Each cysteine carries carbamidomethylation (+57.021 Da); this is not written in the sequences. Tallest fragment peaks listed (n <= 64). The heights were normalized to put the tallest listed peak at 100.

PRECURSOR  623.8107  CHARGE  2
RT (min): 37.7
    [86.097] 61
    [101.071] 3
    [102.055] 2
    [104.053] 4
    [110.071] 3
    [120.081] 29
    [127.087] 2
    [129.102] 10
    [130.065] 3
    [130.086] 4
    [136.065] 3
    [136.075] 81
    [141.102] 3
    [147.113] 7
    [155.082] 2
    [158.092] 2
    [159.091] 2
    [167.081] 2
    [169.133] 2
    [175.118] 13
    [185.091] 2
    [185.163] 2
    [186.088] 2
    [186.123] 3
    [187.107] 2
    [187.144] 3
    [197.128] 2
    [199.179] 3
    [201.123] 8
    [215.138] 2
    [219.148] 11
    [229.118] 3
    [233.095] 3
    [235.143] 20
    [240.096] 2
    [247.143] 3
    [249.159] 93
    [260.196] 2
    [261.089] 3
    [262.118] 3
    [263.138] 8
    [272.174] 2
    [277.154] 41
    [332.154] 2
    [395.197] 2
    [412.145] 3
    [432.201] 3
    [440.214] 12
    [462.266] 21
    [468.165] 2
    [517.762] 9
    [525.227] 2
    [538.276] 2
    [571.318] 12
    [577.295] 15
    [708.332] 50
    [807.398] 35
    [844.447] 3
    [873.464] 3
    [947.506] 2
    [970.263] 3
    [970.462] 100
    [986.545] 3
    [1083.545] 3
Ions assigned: 175.12 = y1 +R, 462.27 = y4 +LSS, 577.30 = y5 +D, 708.33 = y6 +M, 807.40 = y7 +V, 970.46 = y8 +Y, 1083.55 = y9 +I, 277.15 = b2 +YI, 440.21 = b3 +Y, 158.09 = y1-NH3, 332.15 = y3-NH3, 395.20 = y7-H2O++, 249.16 = a2, 201.12 = internal LS, 229.12 = internal DL, 235.14 = internal YV-CO, 263.14 = internal YV, 86.10 = imm L/I, 104.05 = imm M, 136.08 = imm Y
Possible sequences:
- YIYVMDLSSR - almost certain
Elemental formula: C56H87N13O17S
Precursor error: +0.4 ppm
Explained intensity: 77%
Bond coverage: 7 of 9
Neutral mass: 1245.607 Da
Order taken from the database: L7-S9

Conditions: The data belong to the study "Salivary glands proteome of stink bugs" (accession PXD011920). Sample details: material: salivary glands (mature females); extract: soluble protein, trypsin digest. The protease used was trypsin. Instrument | Q Exactive Plus.